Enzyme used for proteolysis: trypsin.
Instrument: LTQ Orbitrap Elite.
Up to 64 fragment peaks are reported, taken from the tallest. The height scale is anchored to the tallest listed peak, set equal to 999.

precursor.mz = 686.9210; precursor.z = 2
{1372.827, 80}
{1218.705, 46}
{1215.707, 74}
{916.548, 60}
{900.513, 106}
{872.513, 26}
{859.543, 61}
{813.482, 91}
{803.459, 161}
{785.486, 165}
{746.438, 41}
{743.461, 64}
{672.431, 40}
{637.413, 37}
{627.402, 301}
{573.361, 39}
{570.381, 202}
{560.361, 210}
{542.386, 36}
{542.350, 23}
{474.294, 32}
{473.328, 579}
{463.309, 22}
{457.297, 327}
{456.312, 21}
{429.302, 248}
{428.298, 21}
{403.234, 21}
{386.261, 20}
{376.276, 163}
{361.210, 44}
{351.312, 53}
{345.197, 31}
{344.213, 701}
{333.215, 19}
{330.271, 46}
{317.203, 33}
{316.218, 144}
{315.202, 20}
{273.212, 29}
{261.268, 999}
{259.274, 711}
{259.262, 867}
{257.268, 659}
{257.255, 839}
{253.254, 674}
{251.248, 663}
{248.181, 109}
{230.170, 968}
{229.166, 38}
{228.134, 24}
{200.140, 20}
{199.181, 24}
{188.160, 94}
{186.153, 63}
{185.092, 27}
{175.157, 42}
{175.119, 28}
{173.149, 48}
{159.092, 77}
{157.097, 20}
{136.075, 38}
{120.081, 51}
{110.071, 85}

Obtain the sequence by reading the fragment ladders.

At charge 2+, a precursor m/z of 686.9210 gives a neutral mass of 1371.827 Da.

Beginning at water plus a proton (19.018), read the y ions from the C-terminus:
y1 376.276: +357.258 = K(+229.16)
y2 473.328: +97.052 = P
y3 560.361: +87.033 = S
y4 746.438: +186.077 = W
y5 803.459: +57.021 = G
y6 916.548: +113.089 = L/I
MH+ - last y ion: 456.29 = possibly A + R, or L/I + N, or Q + V, after taking off the terminal +229.16

Reading from the N-terminal end, the b series starts at a proton (1.007):
b1 344.213: +343.206 = N with the terminal +229.16
b2 457.297: +113.084 = L/I
b3 570.381: +113.084 = L/I
b4 627.402: +57.021 = G
b5 813.482: +186.080 = W
b6 900.513: +87.031 = S
End of the b ladder to MH+ - H2O: 454.31 = possibly K(+229.16) + P

The matched peptide reads [TMT6plex]-NILGWSPK[TMT6plex] and has a calculated mass of 1371.828 Da. The mass differences alone cannot distinguish L from I.

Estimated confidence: 0.99
Assigned peaks: 159.092 [W immonium]; 230.170 [tag ion]; 316.218 [a1]; 344.213 [b1]; 376.276 [y1]; 429.302 [a2]; 457.297 [b2]; 473.328 [y2]; 542.350 [y3-H2O]; 542.386 [a3]; 560.361 [y3]; 570.381 [b3]; 627.402 [b4]; 746.438 [y4]; 785.486 [a5]; 803.459 [y5]; 813.482 [b5]; 872.513 [a6]; 900.513 [b6]; 916.548 [y6]; 1372.827 [precursor]